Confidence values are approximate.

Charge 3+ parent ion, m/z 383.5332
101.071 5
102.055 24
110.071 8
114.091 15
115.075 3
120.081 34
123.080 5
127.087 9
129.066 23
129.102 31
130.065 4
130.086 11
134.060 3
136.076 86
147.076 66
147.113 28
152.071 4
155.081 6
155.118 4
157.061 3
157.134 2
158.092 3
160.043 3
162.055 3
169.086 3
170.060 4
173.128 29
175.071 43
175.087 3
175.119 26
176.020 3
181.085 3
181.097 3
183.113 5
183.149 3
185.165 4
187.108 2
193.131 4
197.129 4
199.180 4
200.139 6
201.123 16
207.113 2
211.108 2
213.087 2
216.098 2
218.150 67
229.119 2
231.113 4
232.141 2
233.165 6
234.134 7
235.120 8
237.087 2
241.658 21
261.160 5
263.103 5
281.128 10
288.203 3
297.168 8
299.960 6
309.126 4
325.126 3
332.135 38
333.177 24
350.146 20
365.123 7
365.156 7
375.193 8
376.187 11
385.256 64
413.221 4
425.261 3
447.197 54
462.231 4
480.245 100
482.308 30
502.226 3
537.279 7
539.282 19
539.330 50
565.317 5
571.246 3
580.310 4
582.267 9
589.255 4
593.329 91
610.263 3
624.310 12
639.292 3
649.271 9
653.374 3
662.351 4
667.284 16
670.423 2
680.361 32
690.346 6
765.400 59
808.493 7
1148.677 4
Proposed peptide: HPDPYGPPLR (99%)
Formula: C53H77N15O14
Backbone bonds with an ion: 8 of 9
Observed mass: 1147.578 Da
Termini: one end was not made by the enzyme
Residues the ladder does not order: H1-P2
Ion assignments: 110.07 is Imm-H, 136.08 is Imm-Y, 158.09 is y1-17, 175.12 is y1, 193.13 is y3^2, 235.12 is b2, 241.66 is y4^2, 288.20 is y2, 332.14 is b3-18, 350.15 is b3, 385.26 is y3, 447.20 is b4, 482.31 is y4, 539.33 is y5, 582.27 is a5, 610.26 is b5, 639.29 is a6, 649.27 is b6-18, 667.28 is b6

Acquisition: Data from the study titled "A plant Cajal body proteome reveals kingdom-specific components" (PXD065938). Sample from Nicotiana benthamiana. Conditions of this sample: material: leaf nuclear fractions and isolated Cajal bodies; extract: fluorescence-activated sorted nuclei and particles, crosslink reversed; method: label-free, Orbitrap Exploris 480, top20 HCD; pooled peak list. Enzyme used for proteolysis: trypsin. Charge deconvolution was applied to those fragments whose charge was readable.